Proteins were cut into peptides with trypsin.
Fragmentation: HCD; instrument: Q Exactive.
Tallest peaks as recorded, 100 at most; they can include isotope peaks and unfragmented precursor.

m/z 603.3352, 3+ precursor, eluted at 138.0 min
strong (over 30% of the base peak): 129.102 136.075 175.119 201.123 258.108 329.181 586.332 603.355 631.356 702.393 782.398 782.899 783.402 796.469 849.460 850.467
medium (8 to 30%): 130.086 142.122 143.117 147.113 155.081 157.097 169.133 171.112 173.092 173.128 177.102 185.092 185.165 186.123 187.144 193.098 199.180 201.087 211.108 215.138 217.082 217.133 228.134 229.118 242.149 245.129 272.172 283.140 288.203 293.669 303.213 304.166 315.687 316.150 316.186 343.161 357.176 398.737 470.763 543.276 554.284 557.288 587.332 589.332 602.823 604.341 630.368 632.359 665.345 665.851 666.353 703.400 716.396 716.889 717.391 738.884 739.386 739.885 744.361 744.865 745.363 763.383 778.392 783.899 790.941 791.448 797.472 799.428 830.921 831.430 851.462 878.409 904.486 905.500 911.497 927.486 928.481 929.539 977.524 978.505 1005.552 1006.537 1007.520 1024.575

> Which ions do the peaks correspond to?
y1 = 175.119, y2 = 303.213, y5 = 586.332, y5(2+) = 293.669, y7 = 796.469, y7(2+) = 398.737, y8 = 911.497, y9 = 1024.575, y14(2+) = 790.941, b2 = 228.134, b5 = 543.276, b2-NH3 = 211.108, y5 iso1 = 587.332, y14(2+) iso1 = 791.448, y7 iso1 = 797.472

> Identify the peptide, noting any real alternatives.
VQSEVIQIDPLPADKR
Certainty: very strong

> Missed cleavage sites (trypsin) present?
Cleavage did not occur after K15; the total is 1.

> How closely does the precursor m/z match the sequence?
Against the calculated m/z of 603.3353, the error is -0.1 ppm.